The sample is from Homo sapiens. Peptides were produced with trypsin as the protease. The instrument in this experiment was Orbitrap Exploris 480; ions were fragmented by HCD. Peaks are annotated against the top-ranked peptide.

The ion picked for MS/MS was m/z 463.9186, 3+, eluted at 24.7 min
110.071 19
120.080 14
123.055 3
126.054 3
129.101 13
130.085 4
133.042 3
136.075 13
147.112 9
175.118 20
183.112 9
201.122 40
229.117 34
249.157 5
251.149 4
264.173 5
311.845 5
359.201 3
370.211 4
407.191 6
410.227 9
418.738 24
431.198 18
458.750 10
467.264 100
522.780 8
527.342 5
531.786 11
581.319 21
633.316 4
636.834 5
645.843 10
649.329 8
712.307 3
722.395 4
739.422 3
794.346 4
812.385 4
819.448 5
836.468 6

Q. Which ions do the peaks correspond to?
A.
175.118 y1 +R
527.342 y4 +RPV
264.173 y4^2+
739.422 y6 +PD
370.211 y6^2+
836.468 y7 +P
418.738 y7^2+
467.264 y8^2+ +P
531.786 y9^2+ +E
581.319 y10^2+ +V
645.843 y11^2+ +E
229.117 b2 +VE
722.395 y6-NH3
819.448 y7-NH3
410.227 y7-NH3^2+
458.750 y8-NH3^2+
522.780 y9-H2O^2+
636.834 y11-H2O^2+
633.316 b6-H2O
201.122 a2
407.191 int. PPPD

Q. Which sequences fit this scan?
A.
1. VEVEPPPDRPVR, probability 0.99

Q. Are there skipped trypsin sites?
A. No, none.

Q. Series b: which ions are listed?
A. b2.

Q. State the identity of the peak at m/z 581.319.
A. At m/z 581.319 the ion is y10^2+, which denotes the last 10 residues (VEPPPDRPVR), charge 2+.